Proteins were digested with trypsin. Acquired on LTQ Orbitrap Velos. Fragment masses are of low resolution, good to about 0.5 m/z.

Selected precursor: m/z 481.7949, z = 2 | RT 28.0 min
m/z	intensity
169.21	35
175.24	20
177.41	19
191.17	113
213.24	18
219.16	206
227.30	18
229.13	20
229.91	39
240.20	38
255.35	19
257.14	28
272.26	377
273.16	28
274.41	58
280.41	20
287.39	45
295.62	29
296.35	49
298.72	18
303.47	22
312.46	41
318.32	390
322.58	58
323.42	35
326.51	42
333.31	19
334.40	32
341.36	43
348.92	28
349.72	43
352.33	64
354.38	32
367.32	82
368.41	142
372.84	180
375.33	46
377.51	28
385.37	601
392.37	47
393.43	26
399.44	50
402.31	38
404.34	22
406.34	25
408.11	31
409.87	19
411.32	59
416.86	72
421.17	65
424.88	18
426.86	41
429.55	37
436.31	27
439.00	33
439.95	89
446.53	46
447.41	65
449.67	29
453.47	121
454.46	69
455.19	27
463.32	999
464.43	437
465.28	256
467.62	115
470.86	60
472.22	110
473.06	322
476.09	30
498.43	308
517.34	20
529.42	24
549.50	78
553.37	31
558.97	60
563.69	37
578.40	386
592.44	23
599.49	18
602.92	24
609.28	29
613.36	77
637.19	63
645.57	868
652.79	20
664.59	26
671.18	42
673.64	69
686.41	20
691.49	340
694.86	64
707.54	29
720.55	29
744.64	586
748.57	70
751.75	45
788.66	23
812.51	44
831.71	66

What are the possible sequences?
1. AFVFLLPR (99%)

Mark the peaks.
y1 (175.24), a2 (191.17), b2 (219.16), y2 (272.26), b3 (318.32), y3-H2O (367.32), y3-NH3 (368.41), y6(2+) (372.84), y3 (385.37), b4-H2O (447.41), precursor-H2O(2+) (473.06), y4 (498.43), b5 (578.40), y5 (645.57), b6 (691.49), y6 (744.64)

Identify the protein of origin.
(thale cress) hypothetical protein (At5g05510, A0A178UDA3), residues 309 to 316 (other genes whose proteins hold it: 1).

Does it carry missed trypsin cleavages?
No missed cleavages.

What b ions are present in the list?
b2, b3, b5 and b6.